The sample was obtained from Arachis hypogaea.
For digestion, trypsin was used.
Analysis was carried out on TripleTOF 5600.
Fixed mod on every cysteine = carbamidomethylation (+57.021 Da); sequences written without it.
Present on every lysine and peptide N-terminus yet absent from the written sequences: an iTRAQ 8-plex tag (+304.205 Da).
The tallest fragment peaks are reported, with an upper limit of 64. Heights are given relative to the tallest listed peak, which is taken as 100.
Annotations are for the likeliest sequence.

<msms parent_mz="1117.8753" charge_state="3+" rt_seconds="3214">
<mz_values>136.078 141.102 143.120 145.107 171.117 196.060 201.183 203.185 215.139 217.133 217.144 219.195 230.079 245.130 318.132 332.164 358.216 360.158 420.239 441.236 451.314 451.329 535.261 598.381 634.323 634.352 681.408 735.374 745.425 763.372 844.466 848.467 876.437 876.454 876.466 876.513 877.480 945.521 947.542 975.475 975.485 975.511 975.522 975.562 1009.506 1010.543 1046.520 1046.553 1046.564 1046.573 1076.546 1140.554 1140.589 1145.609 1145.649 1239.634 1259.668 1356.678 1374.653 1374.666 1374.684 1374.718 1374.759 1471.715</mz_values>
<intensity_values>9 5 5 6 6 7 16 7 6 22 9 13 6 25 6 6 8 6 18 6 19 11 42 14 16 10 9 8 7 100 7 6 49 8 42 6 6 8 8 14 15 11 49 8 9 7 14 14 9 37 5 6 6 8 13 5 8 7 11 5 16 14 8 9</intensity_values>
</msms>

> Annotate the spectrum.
{"451.314": "y1", "598.381": "y2", "745.425": "y3", "1140.589": "y6", "420.239": "b1", "535.261": "b2", "634.323": "b3", "763.372": "b4", "876.466": "b5", "975.522": "b6", "1046.564": "b7", "1145.649": "b8", "1259.668": "b9", "1374.718": "b10", "1239.634": "y7-CH4SO", "1356.678": "b10-H2O", "735.374": "a4", "848.467": "a5", "215.139": "internal-IT", "136.078": "immonium Y"}

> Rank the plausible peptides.
DDVELVAVNDPFITTDYMTYM[Oxidation]FK
Conf.: probable, 90%
Alternatives: DDVELVAVNDPFITTDYM[Oxidation]TYMFK - unlikely, 5%

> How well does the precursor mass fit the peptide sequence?
-15.2 ppm, based on a calculated m/z of 1117.8923.

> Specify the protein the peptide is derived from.
Glyceraldehyde-3-phosphate dehydrogenase (Ahy_B08g088981, A0A444XWG6), residues 26 to 48 (shared; other genes: 1).